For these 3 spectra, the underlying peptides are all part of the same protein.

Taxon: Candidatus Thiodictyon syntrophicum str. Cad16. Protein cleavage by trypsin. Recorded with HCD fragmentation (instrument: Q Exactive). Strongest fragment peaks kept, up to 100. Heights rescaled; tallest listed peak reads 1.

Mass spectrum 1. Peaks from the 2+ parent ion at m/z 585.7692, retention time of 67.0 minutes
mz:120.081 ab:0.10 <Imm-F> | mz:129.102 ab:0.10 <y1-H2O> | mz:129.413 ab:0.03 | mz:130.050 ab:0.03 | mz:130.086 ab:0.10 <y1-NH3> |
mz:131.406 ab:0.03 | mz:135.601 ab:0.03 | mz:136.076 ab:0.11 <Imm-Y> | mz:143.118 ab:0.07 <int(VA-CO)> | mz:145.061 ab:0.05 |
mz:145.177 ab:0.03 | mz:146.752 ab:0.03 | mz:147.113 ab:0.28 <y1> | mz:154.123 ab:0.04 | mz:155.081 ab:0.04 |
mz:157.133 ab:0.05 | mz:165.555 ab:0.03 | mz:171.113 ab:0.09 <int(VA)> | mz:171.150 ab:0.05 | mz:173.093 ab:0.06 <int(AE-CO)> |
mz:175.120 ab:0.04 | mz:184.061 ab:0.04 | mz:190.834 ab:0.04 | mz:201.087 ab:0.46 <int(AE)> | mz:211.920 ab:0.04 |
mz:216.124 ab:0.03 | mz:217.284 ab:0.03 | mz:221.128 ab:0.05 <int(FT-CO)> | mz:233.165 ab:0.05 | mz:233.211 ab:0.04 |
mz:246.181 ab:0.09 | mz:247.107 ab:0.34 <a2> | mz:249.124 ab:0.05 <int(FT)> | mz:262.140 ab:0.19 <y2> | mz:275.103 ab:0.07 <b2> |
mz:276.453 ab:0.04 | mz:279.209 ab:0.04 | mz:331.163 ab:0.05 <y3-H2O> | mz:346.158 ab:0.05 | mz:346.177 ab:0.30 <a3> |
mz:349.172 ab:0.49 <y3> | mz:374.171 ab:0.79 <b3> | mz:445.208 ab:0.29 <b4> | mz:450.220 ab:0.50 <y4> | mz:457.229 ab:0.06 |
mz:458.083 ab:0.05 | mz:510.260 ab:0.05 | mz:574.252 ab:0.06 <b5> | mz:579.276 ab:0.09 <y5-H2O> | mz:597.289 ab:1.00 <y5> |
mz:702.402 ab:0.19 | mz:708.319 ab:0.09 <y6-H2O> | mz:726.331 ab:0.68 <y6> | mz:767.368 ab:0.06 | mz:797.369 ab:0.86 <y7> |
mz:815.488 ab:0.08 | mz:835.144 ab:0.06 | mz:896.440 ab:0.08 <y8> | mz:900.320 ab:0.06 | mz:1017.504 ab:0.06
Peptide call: [Gln->pyro-Glu]-QYVAEFTSDK [0.99]

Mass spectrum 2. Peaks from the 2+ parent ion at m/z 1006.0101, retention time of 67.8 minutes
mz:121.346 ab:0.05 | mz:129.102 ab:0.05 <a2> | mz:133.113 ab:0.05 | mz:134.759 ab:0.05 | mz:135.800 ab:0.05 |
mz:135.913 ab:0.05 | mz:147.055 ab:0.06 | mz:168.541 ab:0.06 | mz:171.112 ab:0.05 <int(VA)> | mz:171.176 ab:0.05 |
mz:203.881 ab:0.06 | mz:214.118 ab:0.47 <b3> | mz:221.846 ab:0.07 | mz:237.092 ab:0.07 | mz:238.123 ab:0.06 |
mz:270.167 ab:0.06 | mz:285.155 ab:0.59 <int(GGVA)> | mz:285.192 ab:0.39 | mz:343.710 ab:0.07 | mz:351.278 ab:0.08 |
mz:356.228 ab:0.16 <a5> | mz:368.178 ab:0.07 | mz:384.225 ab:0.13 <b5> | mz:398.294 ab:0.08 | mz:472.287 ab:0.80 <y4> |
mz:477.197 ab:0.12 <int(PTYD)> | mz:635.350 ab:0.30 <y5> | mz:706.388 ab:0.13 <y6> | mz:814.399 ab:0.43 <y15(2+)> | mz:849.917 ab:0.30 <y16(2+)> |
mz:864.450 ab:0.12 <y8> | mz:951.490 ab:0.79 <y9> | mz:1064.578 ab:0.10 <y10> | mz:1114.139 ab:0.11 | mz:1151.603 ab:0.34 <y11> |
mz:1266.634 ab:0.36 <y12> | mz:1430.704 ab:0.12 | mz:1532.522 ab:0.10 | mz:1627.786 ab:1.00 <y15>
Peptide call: VGGVAPTYDSISSAAYPISR [0.99]

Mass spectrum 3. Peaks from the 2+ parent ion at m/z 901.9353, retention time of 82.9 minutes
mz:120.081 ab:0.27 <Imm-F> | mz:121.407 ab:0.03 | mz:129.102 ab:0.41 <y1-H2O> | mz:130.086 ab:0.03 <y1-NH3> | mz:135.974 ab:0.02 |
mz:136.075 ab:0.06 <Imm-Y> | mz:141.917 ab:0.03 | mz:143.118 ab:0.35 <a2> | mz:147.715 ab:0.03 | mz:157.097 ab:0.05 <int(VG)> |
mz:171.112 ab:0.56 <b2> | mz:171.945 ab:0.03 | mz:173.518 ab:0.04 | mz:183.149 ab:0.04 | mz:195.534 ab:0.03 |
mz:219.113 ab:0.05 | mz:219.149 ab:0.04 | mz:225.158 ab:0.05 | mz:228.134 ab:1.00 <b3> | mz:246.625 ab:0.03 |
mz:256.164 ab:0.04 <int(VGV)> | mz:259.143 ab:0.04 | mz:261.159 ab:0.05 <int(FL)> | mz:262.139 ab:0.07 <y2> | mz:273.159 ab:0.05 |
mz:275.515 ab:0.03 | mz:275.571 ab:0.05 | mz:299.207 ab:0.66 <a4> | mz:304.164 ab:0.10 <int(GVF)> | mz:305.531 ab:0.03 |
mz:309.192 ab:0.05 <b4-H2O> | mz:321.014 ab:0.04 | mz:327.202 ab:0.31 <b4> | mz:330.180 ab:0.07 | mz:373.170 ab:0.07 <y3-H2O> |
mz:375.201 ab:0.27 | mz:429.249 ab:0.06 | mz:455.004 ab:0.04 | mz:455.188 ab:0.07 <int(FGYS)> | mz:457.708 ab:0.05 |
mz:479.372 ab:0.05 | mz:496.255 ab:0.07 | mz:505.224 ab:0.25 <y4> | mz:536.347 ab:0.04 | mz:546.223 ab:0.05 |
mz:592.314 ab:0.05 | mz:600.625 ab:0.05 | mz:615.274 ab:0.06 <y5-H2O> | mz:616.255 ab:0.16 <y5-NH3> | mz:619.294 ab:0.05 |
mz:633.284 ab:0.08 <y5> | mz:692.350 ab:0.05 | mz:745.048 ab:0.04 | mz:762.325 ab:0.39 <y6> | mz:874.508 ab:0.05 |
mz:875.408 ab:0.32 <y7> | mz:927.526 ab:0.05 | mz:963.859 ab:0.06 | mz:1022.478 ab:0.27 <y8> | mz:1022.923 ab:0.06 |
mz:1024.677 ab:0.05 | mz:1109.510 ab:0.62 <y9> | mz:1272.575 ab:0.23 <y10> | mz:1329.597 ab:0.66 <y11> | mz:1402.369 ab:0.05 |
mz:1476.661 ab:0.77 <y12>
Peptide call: AVGVFGYSFLEQNEDK [0.99]

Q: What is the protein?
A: Phosphate ABC transporter substrate-binding protein (THSYN_05760, A0A2K8U645).

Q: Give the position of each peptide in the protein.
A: AVGVFGYSFLEQNEDK (239-254), VGGVAPTYDSISSAAYPISR (260-279), QYVAEFTSDK (298-307).

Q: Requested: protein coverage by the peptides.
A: 46 of 346 residues; coverage 13%.